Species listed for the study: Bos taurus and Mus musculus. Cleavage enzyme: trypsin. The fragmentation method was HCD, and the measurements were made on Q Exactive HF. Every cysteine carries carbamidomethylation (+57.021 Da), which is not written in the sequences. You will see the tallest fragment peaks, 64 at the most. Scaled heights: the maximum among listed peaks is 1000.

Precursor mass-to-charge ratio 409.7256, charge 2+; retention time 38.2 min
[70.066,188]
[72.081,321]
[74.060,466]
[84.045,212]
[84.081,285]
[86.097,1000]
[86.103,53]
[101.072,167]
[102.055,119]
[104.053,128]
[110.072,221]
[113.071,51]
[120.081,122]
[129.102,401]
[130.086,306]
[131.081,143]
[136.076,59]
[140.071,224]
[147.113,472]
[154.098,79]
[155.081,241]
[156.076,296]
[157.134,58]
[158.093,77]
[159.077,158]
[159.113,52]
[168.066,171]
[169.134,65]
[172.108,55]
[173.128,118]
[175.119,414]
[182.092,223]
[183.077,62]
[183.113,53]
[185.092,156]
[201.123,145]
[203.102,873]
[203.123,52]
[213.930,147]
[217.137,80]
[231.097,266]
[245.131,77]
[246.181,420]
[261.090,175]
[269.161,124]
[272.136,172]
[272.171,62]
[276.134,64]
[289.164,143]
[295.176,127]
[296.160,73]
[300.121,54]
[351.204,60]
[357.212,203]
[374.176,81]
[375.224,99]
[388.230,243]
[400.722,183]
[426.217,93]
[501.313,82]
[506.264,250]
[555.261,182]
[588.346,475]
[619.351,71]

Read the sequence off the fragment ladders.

The precursor at m/z 409.7256, charge 2+, has a neutral mass of 817.437 Da.

y series | from C-terminus | start H2O + H+ (19.018):
y1 147.113: +128.095 = K
y2 246.181: +99.068 = V
y3 375.224: +129.043 = E
y4 506.264: +131.040 = M
y5 619.351: +113.087 = L/I
Mass difference, last y ion to MH+: 199.09 = a gap consistent with A + Q

That gives [199.09]LMEVK; these steps do not settle the rest. Each L may be isoleucine.

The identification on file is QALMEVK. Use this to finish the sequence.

199.09 Da is QA, whose residues add up to 199.096.
Peptide mass: 817.437 Da (calculated).

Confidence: very high, 99%
Ion assignments: 147.113 y1, 246.181 y2, 375.224 y3, 506.264 y4, 619.351 y5, 129.102 y1-18, 130.086 y1-17, 357.212 y3-18, 182.092 b2-18, 183.077 b2-17, 295.176 b3-18, 296.160 b3-17, 426.217 b4-18, 555.261 b5-18, 101.072 a1, 172.108 a2, 400.722 precursor-18(2+), 374.176 int(LME), 72.081 imm V, 84.045 imm E-18, 84.081 imm K-17, 86.097 imm L/I, 102.055 imm E, 104.053 imm M